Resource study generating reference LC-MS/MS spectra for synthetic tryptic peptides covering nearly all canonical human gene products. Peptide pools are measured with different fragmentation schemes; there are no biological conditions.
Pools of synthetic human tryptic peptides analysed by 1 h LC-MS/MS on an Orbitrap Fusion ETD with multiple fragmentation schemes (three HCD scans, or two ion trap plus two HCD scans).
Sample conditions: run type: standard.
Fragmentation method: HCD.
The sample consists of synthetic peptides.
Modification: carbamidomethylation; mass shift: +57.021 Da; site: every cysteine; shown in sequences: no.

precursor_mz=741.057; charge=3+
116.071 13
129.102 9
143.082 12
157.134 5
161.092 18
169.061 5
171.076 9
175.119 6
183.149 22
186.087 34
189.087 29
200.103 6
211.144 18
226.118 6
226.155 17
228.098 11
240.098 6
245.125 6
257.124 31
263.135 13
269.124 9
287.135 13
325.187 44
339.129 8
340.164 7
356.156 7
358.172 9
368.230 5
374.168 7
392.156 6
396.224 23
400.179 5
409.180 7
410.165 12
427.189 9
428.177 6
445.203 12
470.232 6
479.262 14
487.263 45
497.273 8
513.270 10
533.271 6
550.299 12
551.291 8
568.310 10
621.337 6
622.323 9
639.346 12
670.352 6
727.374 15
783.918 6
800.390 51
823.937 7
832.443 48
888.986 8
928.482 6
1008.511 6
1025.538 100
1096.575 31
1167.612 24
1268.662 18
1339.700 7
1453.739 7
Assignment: STGQALPLNATAAPKPSEPQSR
Assignment confidence: 0.99
PTMs: none
Formula: C94H157N29O33
Calculated monoisotopic mass: 2220.1499 Da
Observed mass: 2220.149 Da
Order taken from the database: S1-T2, G3-Q4, P16-E18, P19-S21
Interpreted peaks:
143.082: internal-AA
161.092: a2
171.076: b2-18
175.119: y1
183.149: internal-LP-28
186.087: internal-GQ
189.087: b2
200.103: internal-QA
211.144: internal-LP
226.118: internal-PQ
226.155: internal-PK
228.098: b3-18
245.125: y2-17
257.124: internal-GQA
269.124: internal-TGQ-18
287.135: internal-TGQ
325.187: internal-PLN
356.156: b4-18
358.172: internal-TGQA
368.230: internal-AAPK
374.168: b4
396.224: internal-PLNA
428.177: b5-17
445.203: b5
470.232: y4-17
487.263: y4
497.273: internal-PLNAT
513.270: y9(2+)
568.310: internal-PLNATA
670.352: y13(2+)
727.374: y14(2+)
783.918: y15(2+)
800.390: y7
832.443: y16(2+)
888.986: y17(2+)
928.482: y8
1008.511: y9-17
1025.538: y9
1096.575: y10
1167.612: y11
1268.662: y12
1339.700: y13
1453.739: y14